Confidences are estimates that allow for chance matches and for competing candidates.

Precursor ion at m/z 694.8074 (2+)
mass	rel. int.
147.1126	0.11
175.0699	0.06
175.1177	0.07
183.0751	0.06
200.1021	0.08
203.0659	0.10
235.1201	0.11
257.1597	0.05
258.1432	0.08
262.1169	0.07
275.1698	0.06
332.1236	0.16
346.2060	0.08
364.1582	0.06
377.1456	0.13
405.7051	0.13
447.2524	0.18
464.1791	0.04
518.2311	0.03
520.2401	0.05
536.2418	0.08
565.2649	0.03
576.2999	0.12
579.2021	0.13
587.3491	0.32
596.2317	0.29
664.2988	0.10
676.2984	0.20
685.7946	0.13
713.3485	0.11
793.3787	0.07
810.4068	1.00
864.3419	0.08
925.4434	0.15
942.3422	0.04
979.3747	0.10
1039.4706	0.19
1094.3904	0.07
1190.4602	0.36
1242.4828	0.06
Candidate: DSFNDPHETAQK, high
Chemical formula: C58H85N17O23
Matched intensity: 68%
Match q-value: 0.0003
Neutral mass: 1387.600 Da
Order not fixed by the main ion series: D1-S2
Assignments:
- y7, 810.4068
- y9, 1039.4706
- y4, 447.2524
- b3-H2O, 332.1236
- y8, 925.4434
- p-H2O^2+, 685.7946
- b5, 579.2021
- internal FND, 377.1456
- y7^2+, 405.7051
- y5, 576.2999
- y1, 147.1126
- y6, 713.3485
- b2, 203.0659
- internal PHETAQ, 664.2988
- internal AQ, 200.1021
- y3, 346.2060
- y2-NH3, 258.1432
- internal PHETA, 536.2418
- y7-NH3, 793.3787
- internal FN, 262.1169
- a2, 175.0699
- internal PHE, 364.1582
- b11, 1242.4828
- y2, 275.1698
- y2-H2O, 257.1597
- y9^2+, 520.2401
- b8, 942.3422
- b4, 464.1791

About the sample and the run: Origin (species): Arabidopsis thaliana. The enzyme used for digestion was trypsin.